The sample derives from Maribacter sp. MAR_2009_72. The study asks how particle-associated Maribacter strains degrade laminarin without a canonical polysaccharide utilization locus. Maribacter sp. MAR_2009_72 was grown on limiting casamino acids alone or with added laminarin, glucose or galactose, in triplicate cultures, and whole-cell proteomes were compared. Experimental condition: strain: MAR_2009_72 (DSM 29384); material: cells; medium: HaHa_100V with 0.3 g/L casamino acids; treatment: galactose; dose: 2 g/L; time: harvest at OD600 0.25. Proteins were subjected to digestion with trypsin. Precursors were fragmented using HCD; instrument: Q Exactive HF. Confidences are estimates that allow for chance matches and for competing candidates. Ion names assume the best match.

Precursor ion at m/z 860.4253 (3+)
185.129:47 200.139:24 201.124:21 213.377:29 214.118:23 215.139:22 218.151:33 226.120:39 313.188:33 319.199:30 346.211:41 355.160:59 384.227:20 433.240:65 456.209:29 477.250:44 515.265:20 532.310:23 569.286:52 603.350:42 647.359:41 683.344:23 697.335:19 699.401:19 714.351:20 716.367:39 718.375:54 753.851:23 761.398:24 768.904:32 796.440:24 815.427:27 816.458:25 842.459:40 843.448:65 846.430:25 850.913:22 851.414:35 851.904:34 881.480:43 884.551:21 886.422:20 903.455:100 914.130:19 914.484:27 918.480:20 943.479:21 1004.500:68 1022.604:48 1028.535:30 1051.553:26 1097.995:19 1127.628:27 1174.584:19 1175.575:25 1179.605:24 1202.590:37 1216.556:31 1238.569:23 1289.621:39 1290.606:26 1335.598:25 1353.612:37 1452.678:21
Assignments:
218.151  y2 +AK
319.199  y3 +T
433.240  y4 +N
532.310  y5 +V
603.350  y6 +A
718.375  y7 +D
846.430  y8 +Q
903.455  y9 +G
1004.500  y10 +T
1238.569  y12 +SM[Oxidation]
1353.612  y13 +D
1452.678  y14 +V
185.129  b2 +AI
313.188  b3 +Q
881.480  b8
1028.535  b9 +F
1127.628  b10 +V
200.139  y2-H2O
201.124  y2-NH3
886.422  y9-NH3
1335.598  y13-H2O
346.211  int FVV
355.160  int PQE
456.209  int PQET
716.367  int PQETLF
Match: AIQPQETLFVVDSM[Oxidation]TGQDAVNTAK
Assignment confidence: confident
Modified residues: oxidation on M14
Chemical formula: C110H179N29O40S
Error: -1.7 ppm
Intensity explained: 46%
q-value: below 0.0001
Residues the ladder does not order: A1-I2, P4-L8, S13-M14, A23-K24